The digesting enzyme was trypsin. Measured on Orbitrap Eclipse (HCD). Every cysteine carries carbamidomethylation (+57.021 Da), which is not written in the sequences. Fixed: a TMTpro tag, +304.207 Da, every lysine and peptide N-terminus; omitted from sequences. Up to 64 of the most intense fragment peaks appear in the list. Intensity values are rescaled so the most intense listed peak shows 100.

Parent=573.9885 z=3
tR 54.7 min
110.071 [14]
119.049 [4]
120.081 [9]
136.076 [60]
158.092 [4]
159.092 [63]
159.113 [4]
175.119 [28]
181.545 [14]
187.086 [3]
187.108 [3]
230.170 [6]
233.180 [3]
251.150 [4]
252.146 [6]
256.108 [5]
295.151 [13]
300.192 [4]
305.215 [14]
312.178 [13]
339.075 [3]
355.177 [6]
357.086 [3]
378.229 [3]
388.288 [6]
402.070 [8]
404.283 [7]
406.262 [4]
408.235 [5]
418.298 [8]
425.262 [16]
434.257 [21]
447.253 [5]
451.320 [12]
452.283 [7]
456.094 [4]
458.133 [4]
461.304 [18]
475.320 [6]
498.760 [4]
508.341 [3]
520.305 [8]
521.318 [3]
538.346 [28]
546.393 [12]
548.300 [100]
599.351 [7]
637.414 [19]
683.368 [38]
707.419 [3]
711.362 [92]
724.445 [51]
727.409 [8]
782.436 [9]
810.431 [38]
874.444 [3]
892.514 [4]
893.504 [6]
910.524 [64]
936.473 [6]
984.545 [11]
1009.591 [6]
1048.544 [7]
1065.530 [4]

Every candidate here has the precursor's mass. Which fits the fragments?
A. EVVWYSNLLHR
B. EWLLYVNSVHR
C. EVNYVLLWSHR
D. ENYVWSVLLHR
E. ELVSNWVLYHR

Selected: D, ENYVWSVLLHR. How many b and y ions does each candidate match? 5 for A, 4 for B, 5 for C, 12 for D and 3 for E.

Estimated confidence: high, 99%
Annotated peaks: 110.071 Imm-H, 136.076 Imm-Y, 158.092 y1-NH3, 159.092 Imm-W, 159.113 internal-SV-CO, 175.119 y1, 187.108 internal-SV, 251.150 internal-LH, 295.151 y2-NH3, 300.192 internal-SVL, 305.215 whole tag, 312.178 y2, 406.262 a1, 408.235 y3-NH3, 425.262 y3, 434.257 b1, 447.253 y7-NH3++, 520.305 a2, 521.318 y4-NH3, 538.346 y4, 548.300 b2, 637.414 y5, 683.368 a3, 707.419 y6-NH3, 711.362 b3, 724.445 y6, 782.436 a4, 810.431 b4, 892.514 y7-H2O, 893.504 y7-NH3, 910.524 y7, 1009.591 y8, 1065.530 b6-H2O